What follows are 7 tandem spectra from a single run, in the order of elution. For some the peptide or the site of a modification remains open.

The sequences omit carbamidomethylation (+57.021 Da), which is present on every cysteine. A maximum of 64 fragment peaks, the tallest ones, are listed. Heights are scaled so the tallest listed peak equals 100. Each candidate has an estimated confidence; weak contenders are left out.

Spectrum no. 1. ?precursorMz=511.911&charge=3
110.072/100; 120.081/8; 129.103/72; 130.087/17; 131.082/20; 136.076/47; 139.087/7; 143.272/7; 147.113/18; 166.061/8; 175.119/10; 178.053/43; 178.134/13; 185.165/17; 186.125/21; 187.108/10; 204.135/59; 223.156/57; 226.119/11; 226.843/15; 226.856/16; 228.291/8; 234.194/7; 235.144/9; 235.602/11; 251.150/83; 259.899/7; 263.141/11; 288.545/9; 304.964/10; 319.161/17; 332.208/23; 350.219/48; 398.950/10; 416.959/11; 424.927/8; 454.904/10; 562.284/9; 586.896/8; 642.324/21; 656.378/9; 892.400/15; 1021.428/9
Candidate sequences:
1. HLVYESDQDKDGK, 99%
Calculated mass: 1532.7107 Da
Labelled peaks:
110.072/100 (imm(H)); 120.081/8 (n/a); 129.103/72 (y1-H2O); 130.087/17 (y1-NH3); 131.082/20 (n/a); 136.076/47 (imm(Y)); 139.087/7 (n/a); 143.272/7 (n/a); 147.113/18 (y1); 166.061/8 (n/a); 175.119/10 (n/a); 178.053/43 (n/a); 178.134/13 (n/a); 185.165/17 (n/a); 186.125/21 (y2-H2O); 187.108/10 (y2-NH3); 204.135/59 (y2); 223.156/57 (a2); 226.119/11 (n/a); 226.843/15 (n/a); 226.856/16 (n/a); 228.291/8 (n/a); 234.194/7 (n/a); 235.144/9 (int. VY-CO); 235.602/11 (n/a); 251.150/83 (b2); 259.899/7 (n/a); 263.141/11 (int. VY); 288.545/9 (n/a); 304.964/10 (n/a); 319.161/17 (y3); 332.208/23 (b3-H2O); 350.219/48 (b3); 398.950/10 (n/a); 416.959/11 (n/a); 424.927/8 (n/a); 454.904/10 (n/a); 562.284/9 (y5); 586.896/8 (n/a); 642.324/21 (b5); 656.378/9 (n/a); 892.400/15 (y8); 1021.428/9 (n/a)

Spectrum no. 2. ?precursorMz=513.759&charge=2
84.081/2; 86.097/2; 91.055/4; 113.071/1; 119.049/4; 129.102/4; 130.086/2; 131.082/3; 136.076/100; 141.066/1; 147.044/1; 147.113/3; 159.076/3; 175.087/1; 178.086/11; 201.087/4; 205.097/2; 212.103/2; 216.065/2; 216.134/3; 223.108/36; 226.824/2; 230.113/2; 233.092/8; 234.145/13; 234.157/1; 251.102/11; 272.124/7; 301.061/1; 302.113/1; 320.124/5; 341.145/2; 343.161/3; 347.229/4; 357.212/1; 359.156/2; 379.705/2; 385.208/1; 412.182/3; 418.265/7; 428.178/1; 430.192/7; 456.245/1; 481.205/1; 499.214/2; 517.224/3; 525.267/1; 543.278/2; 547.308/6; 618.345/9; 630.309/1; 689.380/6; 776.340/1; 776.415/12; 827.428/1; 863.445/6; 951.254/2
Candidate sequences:
1. YSSAAEAISK, 99%
Calculated mass: 1025.5029 Da
Labelled peaks:
84.081/2 (imm(K-NH3)); 86.097/2 (imm(L/I)); 91.055/4 (n/a); 113.071/1 (n/a); 119.049/4 (n/a); 129.102/4 (y1-H2O); 130.086/2 (y1-NH3); 131.082/3 (int. SA-CO); 136.076/100 (imm(Y)); 141.066/1 (int. SA-H2O); 147.044/1 (n/a); 147.113/3 (y1); 159.076/3 (int. SA); 175.087/1 (n/a); 178.086/11 (n/a); 201.087/4 (int. AE); 205.097/2 (n/a); 212.103/2 (int. SAA-H2O); 216.065/2 (n/a); 216.134/3 (y2-H2O); 223.108/36 (a2); 226.824/2 (n/a); 230.113/2 (int. SAA); 233.092/8 (b2-H2O); 234.145/13 (y2); 234.157/1 (n/a); 251.102/11 (b2); 272.124/7 (int. AAE); 301.061/1 (n/a); 302.113/1 (n/a); 320.124/5 (b3-H2O); 341.145/2 (n/a); 343.161/3 (int. AAEA); 347.229/4 (y3); 357.212/1 (n/a); 359.156/2 (int. SAAE); 379.705/2 (y8-H2O^2+); 385.208/1 (int. AEAI); 412.182/3 (n/a); 418.265/7 (y4); 428.178/1 (n/a); 430.192/7 (n/a); 456.245/1 (n/a); 481.205/1 (n/a); 499.214/2 (n/a); 517.224/3 (n/a); 525.267/1 (n/a); 543.278/2 (n/a); 547.308/6 (y5); 618.345/9 (y6); 630.309/1 (n/a); 689.380/6 (y7); 776.340/1 (n/a); 776.415/12 (y8); 827.428/1 (n/a); 863.445/6 (y9); 951.254/2 (n/a)

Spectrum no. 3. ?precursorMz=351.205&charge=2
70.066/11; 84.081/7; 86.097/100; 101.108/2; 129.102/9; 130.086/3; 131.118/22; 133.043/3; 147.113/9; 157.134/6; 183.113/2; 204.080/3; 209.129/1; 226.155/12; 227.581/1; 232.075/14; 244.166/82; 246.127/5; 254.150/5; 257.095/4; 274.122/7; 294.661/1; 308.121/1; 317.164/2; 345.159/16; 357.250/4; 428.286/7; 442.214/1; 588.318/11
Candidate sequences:
1. MAAAPLK, 90%
Calculated mass: 700.3942 Da
Labelled peaks:
70.066/11 (imm(P)); 84.081/7 (imm(K-NH3)); 86.097/100 (imm(L/I)); 101.108/2 (imm(K)); 129.102/9 (y1-H2O); 130.086/3 (y1-NH3); 131.118/22 (n/a); 133.043/3 (n/a); 147.113/9 (y1); 157.134/6 (n/a); 183.113/2 (n/a); 204.080/3 (n/a); 209.129/1 (n/a); 226.155/12 (n/a); 227.581/1 (n/a); 232.075/14 (n/a); 244.166/82 (n/a); 246.127/5 (a3); 254.150/5 (n/a); 257.095/4 (n/a); 274.122/7 (b3); 294.661/1 (n/a); 308.121/1 (n/a); 317.164/2 (a4); 345.159/16 (b4); 357.250/4 (y3); 428.286/7 (y4); 442.214/1 (b5); 588.318/11 (n/a)

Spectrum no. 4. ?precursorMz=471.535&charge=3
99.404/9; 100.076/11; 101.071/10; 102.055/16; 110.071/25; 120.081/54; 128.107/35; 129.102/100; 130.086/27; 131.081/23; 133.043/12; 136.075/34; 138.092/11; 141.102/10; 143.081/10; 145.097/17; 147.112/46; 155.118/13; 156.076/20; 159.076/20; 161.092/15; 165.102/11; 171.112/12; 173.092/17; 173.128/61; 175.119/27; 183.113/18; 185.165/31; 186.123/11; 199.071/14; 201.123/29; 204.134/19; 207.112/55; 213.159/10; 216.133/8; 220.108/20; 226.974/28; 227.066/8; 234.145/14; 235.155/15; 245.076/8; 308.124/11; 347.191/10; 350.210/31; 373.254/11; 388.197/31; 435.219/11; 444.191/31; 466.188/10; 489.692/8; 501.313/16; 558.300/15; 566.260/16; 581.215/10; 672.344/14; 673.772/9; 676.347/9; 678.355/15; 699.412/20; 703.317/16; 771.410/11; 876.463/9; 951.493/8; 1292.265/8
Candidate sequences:
1. VTSFCDHMSNSK, 99%
Calculated mass: 1411.5860 Da
Labelled peaks:
99.404/9 (n/a); 100.076/11 (n/a); 101.071/10 (n/a); 102.055/16 (n/a); 110.071/25 (imm(H)); 120.081/54 (imm(F)); 128.107/35 (n/a); 129.102/100 (y1-H2O); 130.086/27 (y1-NH3); 131.081/23 (n/a); 133.043/12 (imm(C(cam))); 136.075/34 (n/a); 138.092/11 (n/a); 141.102/10 (n/a); 143.081/10 (n/a); 145.097/17 (n/a); 147.112/46 (y1); 155.118/13 (n/a); 156.076/20 (n/a); 159.076/20 (n/a); 161.092/15 (n/a); 165.102/11 (n/a); 171.112/12 (n/a); 173.092/17 (n/a); 173.128/61 (a2); 175.119/27 (n/a); 183.113/18 (b2-H2O); 185.165/31 (n/a); 186.123/11 (n/a); 199.071/14 (n/a); 201.123/29 (b2); 204.134/19 (n/a); 207.112/55 (n/a); 213.159/10 (n/a); 216.133/8 (y2-H2O); 220.108/20 (n/a); 226.974/28 (n/a); 227.066/8 (n/a); 234.145/14 (y2); 235.155/15 (n/a); 245.076/8 (n/a); 308.124/11 (n/a); 347.191/10 (n/a); 350.210/31 (n/a); 373.254/11 (n/a); 388.197/31 (n/a); 435.219/11 (b4); 444.191/31 (n/a); 466.188/10 (n/a); 489.692/8 (b8^2+); 501.313/16 (n/a); 558.300/15 (n/a); 566.260/16 (y5); 581.215/10 (n/a); 672.344/14 (n/a); 673.772/9 (n/a); 676.347/9 (n/a); 678.355/15 (n/a); 699.412/20 (n/a); 703.317/16 (y6); 771.410/11 (n/a); 876.463/9 (n/a); 951.493/8 (n/a); 1292.265/8 (n/a)

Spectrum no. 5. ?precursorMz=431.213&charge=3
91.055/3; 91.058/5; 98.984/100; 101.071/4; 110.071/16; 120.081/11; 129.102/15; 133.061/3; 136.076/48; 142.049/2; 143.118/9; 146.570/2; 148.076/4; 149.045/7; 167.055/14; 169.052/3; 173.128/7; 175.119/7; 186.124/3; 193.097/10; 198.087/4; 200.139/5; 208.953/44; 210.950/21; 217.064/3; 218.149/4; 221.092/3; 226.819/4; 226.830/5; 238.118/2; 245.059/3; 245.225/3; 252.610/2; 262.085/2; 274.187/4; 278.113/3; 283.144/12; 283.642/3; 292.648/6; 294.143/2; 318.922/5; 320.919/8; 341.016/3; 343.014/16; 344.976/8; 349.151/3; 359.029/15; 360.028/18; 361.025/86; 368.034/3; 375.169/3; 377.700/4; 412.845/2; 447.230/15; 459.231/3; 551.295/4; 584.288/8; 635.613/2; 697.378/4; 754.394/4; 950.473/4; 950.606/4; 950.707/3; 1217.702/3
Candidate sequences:
1. M[Oxidation]NLYGIHSGQR, 99%
Calculated mass: 1290.6139 Da
Labelled peaks:
91.055/3 (n/a); 91.058/5 (n/a); 98.984/100 (n/a); 101.071/4 (imm(Q)); 110.071/16 (imm(H)); 120.081/11 (n/a); 129.102/15 (n/a); 133.061/3 (n/a); 136.076/48 (imm(Y)); 142.049/2 (n/a); 143.118/9 (n/a); 146.570/2 (n/a); 148.076/4 (n/a); 149.045/7 (n/a); 167.055/14 (n/a); 169.052/3 (n/a); 173.128/7 (n/a); 175.119/7 (y1); 186.124/3 (n/a); 193.097/10 (n/a); 198.087/4 (b2-CH4SO); 200.139/5 (n/a); 208.953/44 (n/a); 210.950/21 (n/a); 217.064/3 (n/a); 218.149/4 (n/a); 221.092/3 (n/a); 226.819/4 (n/a); 226.830/5 (n/a); 238.118/2 (n/a); 245.059/3 (b2-NH3); 245.225/3 (n/a); 252.610/2 (n/a); 262.085/2 (b2); 274.187/4 (n/a); 278.113/3 (n/a); 283.144/12 (n/a); 283.642/3 (y5-H2O^2+); 292.648/6 (y5^2+); 294.143/2 (n/a); 318.922/5 (n/a); 320.919/8 (n/a); 341.016/3 (n/a); 343.014/16 (n/a); 344.976/8 (n/a); 349.151/3 (n/a); 359.029/15 (n/a); 360.028/18 (n/a); 361.025/86 (n/a); 368.034/3 (n/a); 375.169/3 (b3); 377.700/4 (y7^2+); 412.845/2 (n/a); 447.230/15 (y4); 459.231/3 (y8^2+); 551.295/4 (n/a); 584.288/8 (y5); 635.613/2 (n/a); 697.378/4 (y6); 754.394/4 (y7); 950.473/4 (n/a); 950.606/4 (n/a); 950.707/3 (n/a); 1217.702/3 (n/a)

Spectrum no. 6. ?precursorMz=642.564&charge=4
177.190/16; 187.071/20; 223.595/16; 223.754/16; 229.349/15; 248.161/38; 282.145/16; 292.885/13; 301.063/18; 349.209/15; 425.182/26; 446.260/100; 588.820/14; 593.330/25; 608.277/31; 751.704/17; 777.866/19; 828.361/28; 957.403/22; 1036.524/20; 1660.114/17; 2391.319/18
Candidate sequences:
1. IGGHGGEYGEEALQRMFAAFPTTK, 90%
Calculated mass: 2566.2275 Da
Labelled peaks:
177.190/16 (n/a); 187.071/20 (int. GE); 223.595/16 (n/a); 223.754/16 (n/a); 229.349/15 (n/a); 248.161/38 (y2); 282.145/16 (n/a); 292.885/13 (n/a); 301.063/18 (n/a); 349.209/15 (y3); 425.182/26 (n/a); 446.260/100 (y4); 588.820/14 (n/a); 593.330/25 (y5); 608.277/31 (b7); 751.704/17 (n/a); 777.866/19 (b15^2+); 828.361/28 (b9); 957.403/22 (b10); 1036.524/20 (n/a); 1660.114/17 (n/a); 2391.319/18 (n/a)

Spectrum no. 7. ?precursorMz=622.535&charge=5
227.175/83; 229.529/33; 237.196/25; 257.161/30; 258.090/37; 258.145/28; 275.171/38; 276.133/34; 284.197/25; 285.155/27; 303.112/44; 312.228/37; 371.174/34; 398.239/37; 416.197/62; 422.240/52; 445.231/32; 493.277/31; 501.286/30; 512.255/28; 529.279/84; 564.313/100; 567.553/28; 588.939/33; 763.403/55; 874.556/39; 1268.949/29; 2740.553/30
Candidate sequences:
1. LLGNMIVIVLGH[Oxidation]HLGKEFTPCAQAAFQK, 30%
2. LLGNMIVIVLGHH[Oxidation]LGKEFTPCAQAAFQK, 30%
3. LLGNMIVIVLGHHLGKEFTP[Oxidation]CAQAAFQK, 25%
4. something unlisted, 15%
The peaks do not settle the modification site.
Labelled peaks (top candidate):
227.175/83 (b2); 229.529/33 (n/a); 237.196/25 (n/a); 257.161/30 (y2-H2O); 258.090/37 (int. PC); 258.145/28 (y2-NH3); 275.171/38 (y2); 276.133/34 (int. FQ); 284.197/25 (b3); 285.155/27 (int. LGN); 303.112/44 (int. GNM); 312.228/37 (int. VIV); 371.174/34 (n/a); 398.239/37 (b4); 416.197/62 (int. LGNM); 422.240/52 (y3); 445.231/32 (n/a); 493.277/31 (y4); 501.286/30 (a5); 512.255/28 (b5-NH3); 529.279/84 (b5); 564.313/100 (y5); 567.553/28 (n/a); 588.939/33 (n/a); 763.403/55 (y7); 874.556/39 (n/a); 1268.949/29 (n/a); 2740.553/30 (n/a)

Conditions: Sample organism: Rattus norvegicus. Sample conditions: strain: Wistar; material: cerebrospinal fluid extracellular vesicles; extract: size-exclusion EV isolation, RIPA lysis, tryptic digest. Digest: trypsin. Analysis was carried out on Q Exactive HF-X.